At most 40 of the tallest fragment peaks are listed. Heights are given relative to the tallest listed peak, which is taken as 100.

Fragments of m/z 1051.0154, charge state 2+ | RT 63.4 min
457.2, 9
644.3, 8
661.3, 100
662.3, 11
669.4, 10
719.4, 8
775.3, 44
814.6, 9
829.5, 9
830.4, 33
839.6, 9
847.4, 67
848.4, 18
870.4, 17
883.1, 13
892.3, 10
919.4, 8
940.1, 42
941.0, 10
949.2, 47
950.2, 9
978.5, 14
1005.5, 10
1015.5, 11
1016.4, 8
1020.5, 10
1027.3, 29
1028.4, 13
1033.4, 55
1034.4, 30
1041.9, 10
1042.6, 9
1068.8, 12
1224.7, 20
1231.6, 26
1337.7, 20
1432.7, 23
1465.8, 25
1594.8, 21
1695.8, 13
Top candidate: LAQEQVGGSPEKLQETSNW (99%)
Formula: C90H141N25O33; Calculated monoisotopic mass: 2100.0124 Da; Matched intensity: 39%; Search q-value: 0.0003; Precursor neutral mass: 2100.016 Da; Order not shown by the fragments: L1-E4, Q5-V6, G7-S9, P10-E11
Matched peaks: b_6 = 669.4, y_15++ = 830.4, b_9 = 870.4, b_17++ = 892.3, b_18-H2O++ = 940.1, b_18++ = 949.2, y_8 = 1005.5, precursor-H2O++ = 1041.9, b_12 = 1224.7, y_10 = 1231.6, b_13 = 1337.7, y_13 = 1432.7, b_14 = 1465.8, b_15 = 1594.8, b_16 = 1695.8

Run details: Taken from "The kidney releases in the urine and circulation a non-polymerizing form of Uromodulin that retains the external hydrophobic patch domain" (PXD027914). The sample comes from Homo sapiens. Experimental condition: method: Orbitrap Fusion Lumos, chymotrypsin digest, CID. Proteins were proteolysed with chymotrypsin. Fragmented using CID. MS2 resolution: low (0.5 m/z tolerance).